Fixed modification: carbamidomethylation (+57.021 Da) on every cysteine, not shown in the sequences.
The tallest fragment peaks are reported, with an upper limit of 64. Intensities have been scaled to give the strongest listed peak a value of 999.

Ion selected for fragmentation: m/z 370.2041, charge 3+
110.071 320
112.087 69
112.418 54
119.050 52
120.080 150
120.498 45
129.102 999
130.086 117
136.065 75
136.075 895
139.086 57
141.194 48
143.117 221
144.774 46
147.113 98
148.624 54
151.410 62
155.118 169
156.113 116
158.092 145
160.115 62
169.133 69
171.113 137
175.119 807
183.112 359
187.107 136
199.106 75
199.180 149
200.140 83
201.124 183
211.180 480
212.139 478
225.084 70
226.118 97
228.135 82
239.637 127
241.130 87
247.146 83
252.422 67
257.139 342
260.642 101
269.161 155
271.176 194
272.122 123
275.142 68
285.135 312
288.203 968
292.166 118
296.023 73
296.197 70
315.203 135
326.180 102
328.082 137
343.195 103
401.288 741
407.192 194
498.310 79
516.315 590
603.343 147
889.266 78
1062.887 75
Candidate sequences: {"YKDVSDLIR": "near certain"}
PTMs: none; Calculated monoisotopic mass: 1107.5924 Da; Precursor mass error: -1.8 ppm; Explained intensity: 43%; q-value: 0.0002; Measured neutral mass: 1107.590 Da
Peak labels: immonium R-NH3 112.087 | immonium Y 136.075 | y1-NH3 158.092 | y1 175.119 | internal-VS 187.107 | y2-NH3 271.176 | b2-NH3 275.142 | y2 288.203 | b2 292.166 | y6-NH3++ 343.195 | y3 401.288 | b3 407.192 | y4-H2O 498.310 | y4 516.315 | y5 603.343

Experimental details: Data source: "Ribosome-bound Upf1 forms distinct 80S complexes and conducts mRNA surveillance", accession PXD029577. Taxonomy: Saccharomyces cerevisiae. The study asks when and how the nonsense-mediated mRNA decay factors Upf1, Upf2 and Upf3 associate with ribosomes in yeast. FLAG-tagged wild-type and mutant Upf proteins were immunopurified with their bound ribosomes, and the input and immunopurified ribosome fractions were analysed by mass spectrometry. Biological triplicates of each strain were measured in technical triplicate. Experimental condition: method: Orbitrap Fusion Lumos, C-terminal FLAG tag dataset. The peptides result from digestion with trypsin.